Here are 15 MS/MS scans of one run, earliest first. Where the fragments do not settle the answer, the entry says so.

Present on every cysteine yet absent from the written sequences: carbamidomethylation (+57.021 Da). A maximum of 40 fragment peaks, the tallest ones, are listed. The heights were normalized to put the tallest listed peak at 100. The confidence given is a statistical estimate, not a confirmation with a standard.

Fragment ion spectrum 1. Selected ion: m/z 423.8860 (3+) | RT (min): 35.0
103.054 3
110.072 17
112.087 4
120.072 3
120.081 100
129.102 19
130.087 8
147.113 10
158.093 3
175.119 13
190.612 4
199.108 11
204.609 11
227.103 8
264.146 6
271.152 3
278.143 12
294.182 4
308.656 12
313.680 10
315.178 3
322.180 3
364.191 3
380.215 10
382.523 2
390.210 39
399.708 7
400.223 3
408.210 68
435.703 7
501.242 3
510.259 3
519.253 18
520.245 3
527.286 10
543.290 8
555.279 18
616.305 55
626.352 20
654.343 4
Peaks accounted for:
175.119: y1
390.210: y4
519.253: y5
616.305: y6
308.656: y6++
271.152: b2
408.210: b3
204.609: b3++
555.279: b4
278.143: b4++
654.343: b5
158.093: y1-NH3
501.242: y5-H2O
380.215: a3
527.286: a4
626.352: a5
199.108: internal PE-CO
227.103: internal PE
110.072: Imm-H
112.087: Imm-R-NH3
120.081: Imm-F
Candidate peptides:
- RNHFVPEAGSR, near certain

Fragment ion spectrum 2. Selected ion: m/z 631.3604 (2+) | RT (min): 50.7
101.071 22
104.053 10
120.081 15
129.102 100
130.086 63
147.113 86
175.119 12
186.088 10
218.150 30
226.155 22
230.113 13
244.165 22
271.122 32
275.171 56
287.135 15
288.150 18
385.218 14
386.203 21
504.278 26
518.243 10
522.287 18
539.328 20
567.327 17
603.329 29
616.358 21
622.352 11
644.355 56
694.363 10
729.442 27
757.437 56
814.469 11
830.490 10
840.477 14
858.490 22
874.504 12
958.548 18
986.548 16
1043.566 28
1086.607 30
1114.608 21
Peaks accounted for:
147.113: y1
218.150: y2
275.171: y3
504.278: y5
874.504: y9
288.150: b2
644.355: b6
757.437: b7
858.490: b8
986.548: b9
1043.566: b10
522.287: b10++
1114.608: b11
129.102: y1-H2O
130.086: y1-NH3
385.218: y4-H2O
386.203: y4-NH3
271.122: b2-NH3
840.477: b8-H2O
616.358: a6
729.442: a7
830.490: a8
958.548: a9
1086.607: a11
622.352: p-NH3++
186.088: internal QG
230.113: internal TQ
287.135: internal TQG
101.071: Imm-Q
104.053: Imm-M
Candidate peptides:
- MRVTGVITQGAK as its M+1 isotope, near certain

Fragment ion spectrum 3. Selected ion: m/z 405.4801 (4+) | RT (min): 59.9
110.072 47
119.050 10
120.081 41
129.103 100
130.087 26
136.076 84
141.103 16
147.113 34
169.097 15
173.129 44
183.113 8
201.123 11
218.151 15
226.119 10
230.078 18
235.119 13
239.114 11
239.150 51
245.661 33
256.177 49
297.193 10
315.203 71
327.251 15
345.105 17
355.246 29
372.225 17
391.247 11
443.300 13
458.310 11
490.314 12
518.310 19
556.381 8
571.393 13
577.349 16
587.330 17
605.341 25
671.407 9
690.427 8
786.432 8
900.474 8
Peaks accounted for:
147.113: y1
218.151: y2
315.203: y3
443.300: y4
556.381: y5
671.407: y6
786.432: y7
900.474: y8
256.177: b2
355.246: b3
518.310: b4
605.341: b5
129.103: y1-H2O
130.087: y1-NH3
201.123: y2-NH3
297.193: y3-H2O
239.150: b2-NH3
120.081: b2-NH3++
587.330: b5-H2O
327.251: a3
490.314: a4
577.349: a5
141.103: internal PA-CO
169.097: internal PA
230.078: internal ND
345.105: internal NDD
136.076: Imm-Y
Candidate peptides:
- VRVYSLNDDLKPAK as its M+1 isotope, near certain

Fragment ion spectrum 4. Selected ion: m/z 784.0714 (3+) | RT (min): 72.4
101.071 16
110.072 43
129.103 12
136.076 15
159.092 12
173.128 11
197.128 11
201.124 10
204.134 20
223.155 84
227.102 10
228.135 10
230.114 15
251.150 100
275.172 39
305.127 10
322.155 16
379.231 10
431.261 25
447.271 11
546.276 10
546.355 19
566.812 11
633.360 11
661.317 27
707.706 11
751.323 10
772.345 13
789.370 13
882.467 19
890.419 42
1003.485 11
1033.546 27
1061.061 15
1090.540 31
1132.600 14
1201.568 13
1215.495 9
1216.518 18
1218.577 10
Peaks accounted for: no assignments
Candidate peptides: unidentified

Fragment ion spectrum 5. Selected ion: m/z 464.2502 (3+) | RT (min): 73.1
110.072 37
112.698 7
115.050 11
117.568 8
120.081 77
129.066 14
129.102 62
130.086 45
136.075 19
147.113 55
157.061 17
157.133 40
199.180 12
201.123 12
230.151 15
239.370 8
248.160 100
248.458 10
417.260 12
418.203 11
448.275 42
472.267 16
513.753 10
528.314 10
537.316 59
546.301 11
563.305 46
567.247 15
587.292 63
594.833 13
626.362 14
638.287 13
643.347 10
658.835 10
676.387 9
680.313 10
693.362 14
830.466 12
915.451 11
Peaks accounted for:
147.113: y1
248.160: y2
448.275: y4
563.305: y5
676.387: y6
537.316: y10++
594.833: y11++
129.102: y1-H2O
130.086: y1-NH3
230.151: y2-H2O
472.267: y9-NH3++
528.314: y10-H2O++
129.066: internal GA
201.123: internal SI
Candidate peptides:
- NSDIRGALDSITK as its M+1 isotope, near certain

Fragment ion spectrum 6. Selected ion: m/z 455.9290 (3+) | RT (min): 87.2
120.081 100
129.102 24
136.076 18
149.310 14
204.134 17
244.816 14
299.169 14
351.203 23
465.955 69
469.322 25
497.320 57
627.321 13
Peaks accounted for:
204.134: y2
351.203: y3
627.321: y5
497.320: b4
129.102: y1-H2O
469.322: a4
120.081: Imm-F
Candidate peptides:
- IRQVIQEFFGK as its M+1 isotope, very likely

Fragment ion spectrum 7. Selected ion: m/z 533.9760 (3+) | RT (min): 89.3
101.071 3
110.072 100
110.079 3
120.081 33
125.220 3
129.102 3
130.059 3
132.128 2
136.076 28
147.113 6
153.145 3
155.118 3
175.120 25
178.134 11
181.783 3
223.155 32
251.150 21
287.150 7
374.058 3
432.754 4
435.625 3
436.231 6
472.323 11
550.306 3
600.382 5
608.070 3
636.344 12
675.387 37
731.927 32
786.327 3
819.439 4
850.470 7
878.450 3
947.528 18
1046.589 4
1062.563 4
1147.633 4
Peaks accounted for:
175.120: y1
472.323: y4
600.382: y5
850.470: y7
947.528: y8
1046.589: y9
675.387: y11++
731.927: y12++
251.150: b2
223.155: a2
101.071: Imm-Q
110.072: Imm-H
120.081: Imm-F
136.076: Imm-Y
Candidate peptides:
- HLFRVPSYQALLR, near certain

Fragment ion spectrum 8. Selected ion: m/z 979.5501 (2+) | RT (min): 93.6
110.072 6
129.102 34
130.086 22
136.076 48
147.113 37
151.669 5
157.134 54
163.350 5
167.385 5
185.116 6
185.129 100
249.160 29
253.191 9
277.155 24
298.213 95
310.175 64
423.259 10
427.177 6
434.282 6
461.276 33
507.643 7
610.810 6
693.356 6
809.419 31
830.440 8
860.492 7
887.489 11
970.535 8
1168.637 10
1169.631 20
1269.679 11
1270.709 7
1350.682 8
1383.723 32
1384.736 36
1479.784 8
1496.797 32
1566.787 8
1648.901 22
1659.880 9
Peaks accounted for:
147.113: y1
310.175: y2
423.259: y3
1168.637: y9
1269.679: y10
1383.723: y11
1496.797: y12
1659.880: y13
830.440: y13++
185.129: b2
298.213: b3
461.276: b4
129.102: y1-H2O
130.086: y1-NH3
1479.784: y12-NH3
157.134: a2
970.535: p-NH3++
249.160: internal LY-CO
277.155: internal LY
136.076: Imm-Y
1169.631: y9 13C
1384.736: y11 13C
Candidate peptides:
- AILYLNTGYQRQLLYK as its M+1 isotope, near certain

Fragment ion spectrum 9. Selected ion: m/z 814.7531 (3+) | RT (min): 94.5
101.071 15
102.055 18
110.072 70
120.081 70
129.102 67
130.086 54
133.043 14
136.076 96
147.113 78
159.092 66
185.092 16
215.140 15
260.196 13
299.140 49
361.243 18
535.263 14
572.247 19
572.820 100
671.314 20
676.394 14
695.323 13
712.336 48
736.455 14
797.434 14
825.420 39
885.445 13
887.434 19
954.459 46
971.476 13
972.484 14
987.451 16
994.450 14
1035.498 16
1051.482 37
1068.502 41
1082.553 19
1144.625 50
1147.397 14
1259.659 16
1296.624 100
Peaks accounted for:
147.113: y1
260.196: y2
361.243: y3
736.455: y6
1144.625: y10
572.820: y10++
1259.659: y11
712.336: b5
825.420: b6
954.459: b7
1068.502: b8
1296.624: b10
129.102: y1-H2O
130.086: y1-NH3
695.323: b5-NH3
1051.482: b8-NH3
101.071: a1
185.092: internal PS
215.140: internal TI
572.247: internal PSSHY
671.314: internal PSSHYV
102.055: Imm-E
110.072: Imm-H
136.076: Imm-Y
Candidate peptides:
- QRYYTIENLDPSSHYVITLK as its M+2 isotope, near certain

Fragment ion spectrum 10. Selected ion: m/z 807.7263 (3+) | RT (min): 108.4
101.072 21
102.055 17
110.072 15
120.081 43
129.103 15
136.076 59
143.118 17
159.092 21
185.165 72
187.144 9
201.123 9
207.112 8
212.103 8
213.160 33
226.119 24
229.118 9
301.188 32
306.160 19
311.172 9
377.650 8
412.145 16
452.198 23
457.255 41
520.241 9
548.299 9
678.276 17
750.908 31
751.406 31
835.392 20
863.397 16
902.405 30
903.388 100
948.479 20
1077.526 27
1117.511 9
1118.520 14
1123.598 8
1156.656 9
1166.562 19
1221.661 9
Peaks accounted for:
301.188: y3
903.388: y8
452.198: y8++
1117.511: y10
520.241: b4
835.392: b7
948.479: b8
1077.526: b9
129.103: y1-H2O
226.119: b2-H2O
101.072: Imm-Q
102.055: Imm-E
120.081: Imm-F
Candidate peptides:
- KDEFPFALEVQTLPQ[Deamidated]TCDGPK, toss-up

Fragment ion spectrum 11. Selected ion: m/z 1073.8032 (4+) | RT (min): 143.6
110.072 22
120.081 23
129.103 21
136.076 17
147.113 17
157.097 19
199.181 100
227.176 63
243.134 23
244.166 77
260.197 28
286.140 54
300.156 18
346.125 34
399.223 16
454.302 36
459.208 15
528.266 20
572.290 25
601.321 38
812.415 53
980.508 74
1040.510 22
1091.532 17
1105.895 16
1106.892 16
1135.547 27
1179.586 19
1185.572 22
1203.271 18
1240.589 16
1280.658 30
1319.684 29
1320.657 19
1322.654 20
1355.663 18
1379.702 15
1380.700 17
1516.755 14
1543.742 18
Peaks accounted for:
147.113: y1
260.197: y2
601.321: y5
812.415: y7
980.508: y9
1179.586: y11
1280.658: y12
1379.702: y13
1516.755: y14
1105.895: y31+++
1355.663: y37+++
227.176: b2
572.290: b5
129.103: y1-H2O
1091.532: y10-NH3
1380.700: b12-NH3
199.181: a2
300.156: internal AEV
346.125: internal TED
459.208: internal LTED
110.072: Imm-H
136.076: Imm-Y
Candidate peptides:
- LLTEDIYQPRAPSAEVEMTAYVILAHVTAQPAPNPEDLK as its M+1 isotope, very likely

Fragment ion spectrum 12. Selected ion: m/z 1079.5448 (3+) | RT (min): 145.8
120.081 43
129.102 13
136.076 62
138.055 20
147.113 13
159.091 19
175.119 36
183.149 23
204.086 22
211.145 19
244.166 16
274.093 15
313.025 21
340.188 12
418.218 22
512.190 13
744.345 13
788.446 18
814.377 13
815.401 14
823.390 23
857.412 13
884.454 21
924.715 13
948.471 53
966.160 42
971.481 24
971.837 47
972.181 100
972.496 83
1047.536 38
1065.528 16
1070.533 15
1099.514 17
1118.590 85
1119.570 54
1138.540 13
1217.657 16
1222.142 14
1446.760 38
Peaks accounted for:
175.119: y1
418.218: y3
788.446: y7
948.471: y8
1047.536: y9
1118.590: y10
1217.657: y11
884.454: b8
971.481: b9
814.377: b16-NH3++
120.081: Imm-F
159.091: Imm-W
Candidate peptides:
- QRISGNLDSPEGGFDAIMQVAVCGSLIGWR as its M+3 isotope, very likely

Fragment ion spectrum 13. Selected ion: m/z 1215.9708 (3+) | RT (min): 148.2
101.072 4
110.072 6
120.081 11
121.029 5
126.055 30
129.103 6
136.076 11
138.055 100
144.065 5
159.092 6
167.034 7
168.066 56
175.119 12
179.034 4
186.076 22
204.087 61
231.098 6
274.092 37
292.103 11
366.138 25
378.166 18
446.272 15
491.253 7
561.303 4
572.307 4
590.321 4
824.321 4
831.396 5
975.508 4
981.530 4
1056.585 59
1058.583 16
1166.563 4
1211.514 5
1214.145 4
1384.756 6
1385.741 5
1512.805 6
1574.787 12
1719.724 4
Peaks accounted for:
175.119: y1
446.272: y4
561.303: y5
1056.585: y9
1384.756: y12
1512.805: y14
231.098: b2
378.166: b3
491.253: b4
590.321: b5
572.307: b5-H2O
831.396: b7-H2O
101.072: Imm-Q
120.081: Imm-F
159.092: Imm-W
Candidate peptides:
- TEFLVQMQGVGNNNDGTLVLGATNIPWVLDSAIR as its M+3 isotope, likely

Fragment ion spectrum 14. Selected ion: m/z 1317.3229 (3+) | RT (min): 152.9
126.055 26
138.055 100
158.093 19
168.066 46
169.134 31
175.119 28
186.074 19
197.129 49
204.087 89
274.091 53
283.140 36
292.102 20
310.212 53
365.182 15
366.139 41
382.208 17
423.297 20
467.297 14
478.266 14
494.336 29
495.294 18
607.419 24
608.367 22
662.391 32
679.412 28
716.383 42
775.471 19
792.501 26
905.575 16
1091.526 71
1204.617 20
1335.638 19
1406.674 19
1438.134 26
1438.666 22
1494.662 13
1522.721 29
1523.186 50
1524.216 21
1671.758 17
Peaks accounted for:
175.119: y1
716.383: y5
1091.526: y8
1204.617: y9
1335.638: y10
1406.674: y11
1438.134: y22++
1494.662: y23++
1523.186: y24++
1671.758: y27++
283.140: b3
382.208: b4
495.294: b5
608.367: b6
679.412: b7
792.501: b8
905.575: b9
365.182: b4-NH3
478.266: b5-NH3
662.391: b7-NH3
775.471: b8-NH3
158.093: a2
467.297: a5
169.134: internal PV-CO
197.129: internal PV
310.212: internal PVL
423.297: internal PVLL
494.336: internal PVLLA
607.419: internal PVLLAL
Candidate peptides:
- NAPVLLALLGIWYIN[Deamidated]CFGCETHAMLPYDQYLHR, very likely

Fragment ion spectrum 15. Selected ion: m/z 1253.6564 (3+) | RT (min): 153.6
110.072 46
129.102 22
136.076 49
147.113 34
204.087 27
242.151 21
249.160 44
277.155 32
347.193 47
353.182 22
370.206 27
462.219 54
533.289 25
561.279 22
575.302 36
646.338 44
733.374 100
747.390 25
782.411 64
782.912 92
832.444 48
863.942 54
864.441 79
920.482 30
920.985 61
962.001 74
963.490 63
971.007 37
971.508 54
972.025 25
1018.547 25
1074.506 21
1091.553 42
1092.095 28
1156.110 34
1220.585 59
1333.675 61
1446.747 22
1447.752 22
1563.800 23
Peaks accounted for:
147.113: y1
347.193: y3
462.219: y4
575.302: y5
646.338: y6
733.374: y7
832.444: y8
963.490: y9
1220.585: y11
1333.675: y12
1446.747: y13
277.155: b2
561.279: b4
1563.800: b12
782.411: b12++
863.942: b13++
920.482: b14++
971.007: b15++
129.102: y1-H2O
1074.506: y10-NH3
962.001: b15-H2O++
1018.547: b16-H2O++
249.160: a2
533.289: a4
242.151: internal IQ
370.206: internal IQQ
110.072: Imm-H
136.076: Imm-Y
782.912: b12++ 13C
864.441: b13++ 13C
920.985: b14++ 13C
971.508: b15++ 13C
1447.752: y13 13C
Candidate peptides:
- YIFHSFIERLWAYLTIQQLLEQMVSALDAEK as its M+3 isotope, likely
- YIFHSFIERLWAYLTIQQ[Deamidated]LLEQMVSALDAEK as its M+2 isotope, long shot
- YIFHSFIERLWAYLTIQ[Deamidated]QLLEQMVSALDAEK as its M+2 isotope, long shot
The extra dalton could be deamidation or an isotope peak.

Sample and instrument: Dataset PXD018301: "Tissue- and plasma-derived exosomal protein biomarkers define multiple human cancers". Species in the dataset: Homo sapiens and Mus musculus. The study profiles the proteome of exosomes and exomeres from cancer cell lines, tissue explants, plasma and other bodily fluids to find pan-exosome markers and cancer-specific exosomal protein biomarkers. Experimental condition: material: exosomes from cell culture supernatant; extract: sequential ultracentrifugation, tryptic digest. The peptides come from proteins digested with trypsin. Peptide fragmentation: HCD.